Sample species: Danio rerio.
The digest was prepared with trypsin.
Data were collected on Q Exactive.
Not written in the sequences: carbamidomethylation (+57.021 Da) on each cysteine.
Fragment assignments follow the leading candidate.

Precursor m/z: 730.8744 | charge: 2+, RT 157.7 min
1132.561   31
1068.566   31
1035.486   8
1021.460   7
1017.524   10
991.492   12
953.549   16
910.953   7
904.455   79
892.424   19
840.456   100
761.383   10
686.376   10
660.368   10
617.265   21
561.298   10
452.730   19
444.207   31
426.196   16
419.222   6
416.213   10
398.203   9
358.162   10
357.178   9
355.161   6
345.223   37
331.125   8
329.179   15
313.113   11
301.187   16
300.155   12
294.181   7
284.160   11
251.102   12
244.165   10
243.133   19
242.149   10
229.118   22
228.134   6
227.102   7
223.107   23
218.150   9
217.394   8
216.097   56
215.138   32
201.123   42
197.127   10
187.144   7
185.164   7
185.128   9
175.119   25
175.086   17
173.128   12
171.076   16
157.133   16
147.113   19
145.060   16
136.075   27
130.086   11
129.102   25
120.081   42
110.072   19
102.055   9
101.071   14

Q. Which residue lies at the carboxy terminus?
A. Arginine, R.

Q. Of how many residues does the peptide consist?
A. Number of residues: 14.

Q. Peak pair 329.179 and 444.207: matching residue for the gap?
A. They sit 115.028 apart, and that matches aspartate (D) (residue mass 115.027).

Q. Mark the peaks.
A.
| m/z | ion |
|---|---|
| 145.060 | b2 |
| 175.119 | y1 |
| 216.097 | b3 |
| 242.149 | internal GAI |
| 300.155 | internal AID |
| 301.187 | a4 |
| 329.179 | b4 |
| 345.223 | y3 |
| 357.178 | internal GAID |
| 416.213 | a5 |
| 426.196 | b5-H2O |
| 444.207 | b5 |
| 452.730 | y8++ |
| 561.298 | y5 |
| 660.368 | y6 |
| 840.456 | y8-CH4SO |
| 904.455 | y8 |
| 1068.566 | y10-CH4SO |
| 1132.561 | y10 |

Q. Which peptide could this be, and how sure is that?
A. {"SGAIDLPM[Oxidation]VTDGIR": "secure"}

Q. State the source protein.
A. Caldesmon 1a isoform X1 (cald1a, A0AC58J5D2), residues 501 to 514.

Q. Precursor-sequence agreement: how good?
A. m/z calculated: 730.8743. Resulting error: +0.1 ppm.